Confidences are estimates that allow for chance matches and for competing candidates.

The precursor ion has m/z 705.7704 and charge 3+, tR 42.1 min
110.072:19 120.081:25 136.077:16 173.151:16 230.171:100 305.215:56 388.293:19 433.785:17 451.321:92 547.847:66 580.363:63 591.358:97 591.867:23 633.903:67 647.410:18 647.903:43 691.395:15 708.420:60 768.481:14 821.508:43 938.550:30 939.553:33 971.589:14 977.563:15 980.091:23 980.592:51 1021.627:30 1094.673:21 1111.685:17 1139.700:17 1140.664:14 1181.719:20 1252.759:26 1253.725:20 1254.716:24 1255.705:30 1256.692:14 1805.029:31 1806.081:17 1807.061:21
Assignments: y1 at 451.321; y2 at 580.363; y3 at 708.420; y4 at 821.508; y6 at 1021.627; b2^2 at 433.785; b4 at 1094.673; b4^2 at 547.847; b5 at 1181.719; b5^2 at 591.358; b6^2 at 647.903; b8^2 at 768.481; y3-NH3 at 691.395; tag ion at 305.215
Peptide: (tmtpro)-K(tmtpro)ELDSLLQEK(tmtpro) - confident
Modifications: a TMTpro tag on the N-terminus, a TMTpro tag on K1 and a TMTpro tag on K10
Elemental formula: C76[13C]21H166N16[15N]6O28
Theoretical neutral mass: 2114.2769 Da
Share of listed intensity explained: 48%
Cleavages seen: 7 of 9
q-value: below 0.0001
Protein match: ATP-dependent DNA/RNA helicase DHX36 (Dhx36, Q8VHK9)
Residues: 944-953
Protein's organism: Mus musculus
Measured neutral mass: 2114.289 Da

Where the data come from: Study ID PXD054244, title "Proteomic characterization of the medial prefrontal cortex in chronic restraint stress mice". This one is from Mus musculus. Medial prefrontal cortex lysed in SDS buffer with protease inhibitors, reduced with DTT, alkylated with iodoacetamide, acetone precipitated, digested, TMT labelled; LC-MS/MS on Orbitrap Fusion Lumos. Experimental condition: material: medial prefrontal cortex. Proteolysis was carried out with trypsin. Acquired on Orbitrap Fusion Lumos.